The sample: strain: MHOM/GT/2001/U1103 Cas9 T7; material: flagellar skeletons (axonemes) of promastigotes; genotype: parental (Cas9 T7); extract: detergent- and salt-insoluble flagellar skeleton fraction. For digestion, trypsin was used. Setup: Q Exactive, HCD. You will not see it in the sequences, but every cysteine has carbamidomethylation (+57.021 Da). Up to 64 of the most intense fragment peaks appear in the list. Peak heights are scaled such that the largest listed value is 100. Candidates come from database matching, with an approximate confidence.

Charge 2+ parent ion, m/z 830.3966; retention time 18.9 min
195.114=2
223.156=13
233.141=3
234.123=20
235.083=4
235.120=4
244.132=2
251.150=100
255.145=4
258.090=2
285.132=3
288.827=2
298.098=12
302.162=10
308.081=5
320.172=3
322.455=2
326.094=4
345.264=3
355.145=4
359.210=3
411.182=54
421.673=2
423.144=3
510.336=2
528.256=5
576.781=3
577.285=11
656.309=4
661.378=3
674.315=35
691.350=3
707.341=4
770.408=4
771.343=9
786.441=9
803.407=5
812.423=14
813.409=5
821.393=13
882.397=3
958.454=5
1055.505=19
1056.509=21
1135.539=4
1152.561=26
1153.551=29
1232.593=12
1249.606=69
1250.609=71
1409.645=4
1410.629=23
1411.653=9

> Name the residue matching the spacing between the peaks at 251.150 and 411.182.
Between the peaks lies a gap of 160.032, matching cysteine (C) with carbamidomethylation, for which the residue mass is 160.031.

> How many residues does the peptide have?
The peptide is 14 residues long.

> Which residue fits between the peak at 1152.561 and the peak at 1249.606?
The residue matching the gap of 97.045 is proline (P), residue mass 97.053.

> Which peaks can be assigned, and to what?
195.114 [internal-PP] | 223.156 [a2] | 233.141 [b2-H2O] | 235.120 [internal-PH] | 251.150 [b2] | 255.145 [y2-NH3] | 258.090 [internal-CP] | 298.098 [internal-HC] | 355.145 [internal-CPP] | 359.210 [y3] | 411.182 [b3] | 528.256 [y9^2] | 576.781 [y10^2] | 707.341 [y6] | 821.393 [y7] | 958.454 [y8] | 1055.505 [y9] | 1056.509 [y9+i] | 1135.539 [y10-NH3] | 1152.561 [y10] | 1232.593 [y11-NH3] | 1249.606 [y11] | 1250.609 [y11+i] | 1409.645 [y12]

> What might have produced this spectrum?
LHCPPPHNNFSSPR
Confidence in the match: 99%

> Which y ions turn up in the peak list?
y3, y6, y7, y8, y9, y10, y11 and y12.

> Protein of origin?
Flagellum targeting protein kharon1 (LMXM_36_5850, E9AU20), residues 54 to 67.

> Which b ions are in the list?
b2 and b3.